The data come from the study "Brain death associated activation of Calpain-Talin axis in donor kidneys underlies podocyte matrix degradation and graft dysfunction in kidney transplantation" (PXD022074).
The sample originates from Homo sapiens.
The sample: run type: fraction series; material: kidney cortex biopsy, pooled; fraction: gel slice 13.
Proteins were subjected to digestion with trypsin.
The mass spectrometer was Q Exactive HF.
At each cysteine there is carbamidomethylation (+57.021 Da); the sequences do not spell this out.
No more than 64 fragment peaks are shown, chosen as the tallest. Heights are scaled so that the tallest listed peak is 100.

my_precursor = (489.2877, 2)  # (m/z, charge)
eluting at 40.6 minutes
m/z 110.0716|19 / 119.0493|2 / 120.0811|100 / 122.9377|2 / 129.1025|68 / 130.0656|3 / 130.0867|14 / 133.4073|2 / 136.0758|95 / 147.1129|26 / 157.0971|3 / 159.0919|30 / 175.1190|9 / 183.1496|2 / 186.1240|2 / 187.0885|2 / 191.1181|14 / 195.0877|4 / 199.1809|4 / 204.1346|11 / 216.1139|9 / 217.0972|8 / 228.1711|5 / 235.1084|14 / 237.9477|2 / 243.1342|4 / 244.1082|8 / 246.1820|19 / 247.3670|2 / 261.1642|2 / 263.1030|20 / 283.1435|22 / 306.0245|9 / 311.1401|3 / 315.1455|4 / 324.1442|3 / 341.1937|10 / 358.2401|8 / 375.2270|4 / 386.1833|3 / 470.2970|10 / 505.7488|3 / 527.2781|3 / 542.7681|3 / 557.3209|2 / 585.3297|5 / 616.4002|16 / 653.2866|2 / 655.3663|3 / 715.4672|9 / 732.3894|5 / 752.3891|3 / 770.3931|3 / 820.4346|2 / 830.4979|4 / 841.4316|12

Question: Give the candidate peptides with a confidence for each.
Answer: FDVKIEVK (confidence 99%)

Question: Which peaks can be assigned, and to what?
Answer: {"y(1)": 147.11, "y(2)": 246.18, "y(3)": 375.23, "y(5)": 616.40, "y(6)": 715.47, "y(6)++": 358.24, "y(7)": 830.50, "b(2)": 263.10, "b(6)": 732.39, "y(1)-H2O": 129.10, "y(1)-NH3": 130.09, "y(2)-H2O": 228.17, "y(4)-H2O": 470.30, "b(5)-H2O": 585.33, "a(2)": 235.11, "immonium F": 120.08}
Another precursor seems to contribute: YFAGWADKWHGK [z=3] - y(2) 204.13, b(2) 311.14, y(3) 341.19, y(5) 655.37, y(6) 770.39, y(7) 841.43